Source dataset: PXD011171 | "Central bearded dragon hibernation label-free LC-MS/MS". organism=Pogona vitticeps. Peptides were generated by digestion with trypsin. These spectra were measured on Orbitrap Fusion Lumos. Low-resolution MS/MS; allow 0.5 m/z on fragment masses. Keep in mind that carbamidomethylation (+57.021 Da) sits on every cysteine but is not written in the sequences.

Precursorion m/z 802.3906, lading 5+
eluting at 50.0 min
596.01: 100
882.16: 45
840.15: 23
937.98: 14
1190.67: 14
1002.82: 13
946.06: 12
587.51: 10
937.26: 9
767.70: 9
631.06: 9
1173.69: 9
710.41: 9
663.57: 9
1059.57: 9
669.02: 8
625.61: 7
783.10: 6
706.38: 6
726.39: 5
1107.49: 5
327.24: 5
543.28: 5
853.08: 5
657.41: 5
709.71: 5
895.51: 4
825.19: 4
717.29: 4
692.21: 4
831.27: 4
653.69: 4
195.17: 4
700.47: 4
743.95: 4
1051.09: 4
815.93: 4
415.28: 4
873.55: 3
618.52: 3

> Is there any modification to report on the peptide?
The answer is no.

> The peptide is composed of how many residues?
Its length is 36 residues.

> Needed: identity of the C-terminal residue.
Arginine, R.

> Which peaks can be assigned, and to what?
y(6) (717.29); y(10) (1190.67); y(10)^2 (596.01); y(13)^2 +DLD (767.70); y(16)^2 +GGD (882.16); b(2) +HG (195.17); b(4) +GY (415.28); b(5) +K (543.28); b(10) (1107.49); b(11)^2 +K (618.52); b(13)^2 +TD (726.39); b(14)^2 +L (783.10); b(15)^2 +N (840.15); y(6)-NH3 (700.47); y(10)-NH3 (1173.69); b(17)^2 or y(17)^2 (946.06); y(18)^2 or b(18)^2 (1002.82); y(19)^2 or b(19)^2 (1059.57)

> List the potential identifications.
HGGYKPSDQHKTDLNPDNLQGGDDLDPNYVLSSRVR
Chance of being right: 99%
Not ruled out: n/a

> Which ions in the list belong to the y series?
y6, y10, y13 and y16.